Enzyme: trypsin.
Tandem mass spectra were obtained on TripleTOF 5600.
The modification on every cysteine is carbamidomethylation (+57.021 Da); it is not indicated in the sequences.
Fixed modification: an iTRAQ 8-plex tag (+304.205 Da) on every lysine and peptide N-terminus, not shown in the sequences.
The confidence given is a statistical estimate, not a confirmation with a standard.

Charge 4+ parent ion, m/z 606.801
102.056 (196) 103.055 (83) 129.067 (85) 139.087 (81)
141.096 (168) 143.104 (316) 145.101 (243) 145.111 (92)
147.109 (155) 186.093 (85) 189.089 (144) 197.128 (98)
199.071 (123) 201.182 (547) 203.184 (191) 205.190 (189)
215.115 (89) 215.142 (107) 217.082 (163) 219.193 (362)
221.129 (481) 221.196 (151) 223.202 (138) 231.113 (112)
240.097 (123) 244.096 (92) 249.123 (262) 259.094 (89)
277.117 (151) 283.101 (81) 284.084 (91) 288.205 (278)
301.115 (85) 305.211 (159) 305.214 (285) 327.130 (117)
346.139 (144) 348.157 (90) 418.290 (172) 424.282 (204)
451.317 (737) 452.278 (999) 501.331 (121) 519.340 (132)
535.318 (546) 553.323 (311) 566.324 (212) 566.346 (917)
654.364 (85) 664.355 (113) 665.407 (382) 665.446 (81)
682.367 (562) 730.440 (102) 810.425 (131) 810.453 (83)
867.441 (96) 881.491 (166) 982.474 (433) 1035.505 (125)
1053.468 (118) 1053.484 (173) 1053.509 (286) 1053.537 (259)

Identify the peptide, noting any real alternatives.
- FTEQGDALTFESEVDK: 99%

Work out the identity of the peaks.
internal-ES-H2O 199.071
internal-ES 217.082
internal-TF-H2O 231.113
internal-TF 249.123
internal-FE 277.117
tag ion 305.211
a1 424.282
y1 451.317
b1 452.278
b2-H2O 535.318
b2 553.323
y2 566.346
a3 654.364
b3-H2O 664.355
y3 665.407
b3 682.367
b4 810.425
b5 867.441
y5 881.491
b6 982.474
b7-H2O 1035.505
b7 1053.509

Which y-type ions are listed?
y1, y2, y3 and y5.